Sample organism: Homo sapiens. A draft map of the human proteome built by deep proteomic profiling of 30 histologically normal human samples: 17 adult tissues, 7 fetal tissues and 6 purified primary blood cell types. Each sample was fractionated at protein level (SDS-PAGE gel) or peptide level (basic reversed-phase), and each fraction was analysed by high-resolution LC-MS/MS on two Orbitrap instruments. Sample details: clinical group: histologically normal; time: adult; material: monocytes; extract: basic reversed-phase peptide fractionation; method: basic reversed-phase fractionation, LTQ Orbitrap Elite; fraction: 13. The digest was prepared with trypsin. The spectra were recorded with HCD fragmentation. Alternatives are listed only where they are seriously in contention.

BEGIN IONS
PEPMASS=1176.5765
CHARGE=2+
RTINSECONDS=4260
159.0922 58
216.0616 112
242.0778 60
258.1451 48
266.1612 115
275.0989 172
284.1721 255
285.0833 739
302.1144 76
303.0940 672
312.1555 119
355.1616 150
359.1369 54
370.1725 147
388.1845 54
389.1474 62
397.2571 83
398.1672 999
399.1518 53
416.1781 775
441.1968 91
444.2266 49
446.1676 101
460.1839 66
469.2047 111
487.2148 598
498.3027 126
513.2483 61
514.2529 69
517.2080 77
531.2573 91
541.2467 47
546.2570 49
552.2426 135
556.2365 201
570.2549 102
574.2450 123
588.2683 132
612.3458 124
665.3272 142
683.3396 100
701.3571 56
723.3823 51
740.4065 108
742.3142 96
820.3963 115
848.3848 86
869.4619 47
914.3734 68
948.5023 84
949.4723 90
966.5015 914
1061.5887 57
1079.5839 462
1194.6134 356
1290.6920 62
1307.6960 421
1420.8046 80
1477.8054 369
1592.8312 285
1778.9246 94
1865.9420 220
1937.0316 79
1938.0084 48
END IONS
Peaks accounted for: y2 +HK = 284.1721, y3 +I = 397.2571, y4 +T = 498.3027, y5 +N = 612.3458, y6 +Q = 740.4065, y8 +PE = 966.5015, y9 +L = 1079.5839, y10 +D = 1194.6134, y11 +L = 1307.6960, y13 +GI = 1477.8054, y14 +D = 1592.8312, y15 +W = 1778.9246, y16 +S = 1865.9420, b2 +[Carbamyl]-GD = 216.0616, b3 +S = 303.0940, b4 +L = 416.1781, b5 +A = 487.2148, b6 +S = 574.2450, y2-H2O = 266.1612, y6-NH3 = 723.3823, y8-NH3 = 949.4723, b3-H2O = 285.0833, b4-H2O = 398.1672, b5-H2O = 469.2047, b6-H2O = 556.2365, b7-H2O = 742.3142, b9-H2O = 914.3734, a3 = 275.0989, a4 = 388.1845, internal WD = 302.1144, internal PEQ = 355.1616, internal WDG = 359.1369, internal SWD = 389.1474, internal SWDG = 446.1676, internal ASWD = 460.1839, internal PEQNT = 570.2549, internal PEQNTI = 683.3396, imm(W) = 159.0922
Plausible peptides:
1. [Carbamyl]-GDSLASWDGILDLPEQNTIHK 99%
PTMs: carbamylation on the N-terminus
Molecular formula: C102H158N28O36
Calculated monoisotopic mass: 2351.1394 Da
Error: -0.4 ppm
Share of listed intensity explained: 82%
Bond coverage: 16 of 20
From protein: TBC1 domain family member 23 (TBC1D23, Q9NUY8)
Residues: 64-84
Protein's organism: Homo sapiens
Measured neutral mass: 2351.138 Da